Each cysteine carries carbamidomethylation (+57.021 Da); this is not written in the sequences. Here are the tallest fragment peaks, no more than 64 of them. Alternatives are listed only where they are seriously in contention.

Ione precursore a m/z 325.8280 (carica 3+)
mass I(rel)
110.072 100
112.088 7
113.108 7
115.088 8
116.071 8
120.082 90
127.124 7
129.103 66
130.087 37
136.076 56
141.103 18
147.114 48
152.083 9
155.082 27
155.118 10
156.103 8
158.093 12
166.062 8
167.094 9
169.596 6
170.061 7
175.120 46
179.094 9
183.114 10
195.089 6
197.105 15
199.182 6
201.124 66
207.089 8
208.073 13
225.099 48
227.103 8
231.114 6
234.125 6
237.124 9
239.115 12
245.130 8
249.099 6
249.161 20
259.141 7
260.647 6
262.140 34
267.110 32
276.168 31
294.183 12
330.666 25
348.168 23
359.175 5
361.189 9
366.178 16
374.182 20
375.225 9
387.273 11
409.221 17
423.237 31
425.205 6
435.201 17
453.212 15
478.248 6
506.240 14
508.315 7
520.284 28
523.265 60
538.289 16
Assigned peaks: 175.120 y1, 409.221 y3, 523.265 y4, 330.666 y5^2+, 374.182 y6^2+, 453.212 b4, 158.093 y1-NH3, 506.240 y4-NH3, 435.201 b4-H2O, 201.124 a2, 110.072 imm H, 112.088 imm R-NH3, 120.082 imm F
Proposed peptide: DLSHNFSR
Chance of being right: 0.99
Next best: none close
Chemical formula: C41H62N14O14
Precursor mass error: +5.3 ppm
Bonds covered: 5 of 7
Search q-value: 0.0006
Species: Candida albicans
Order taken from the database: D1-L2, F6-S7

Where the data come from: The sample is from Candida albicans. Conditions of this sample: material: isolated mitochondria; extract: FASP trypsin digest. The peptides result from digestion with trypsin. Mass spectrometer LTQ Orbitrap Elite, fragmentation HCD.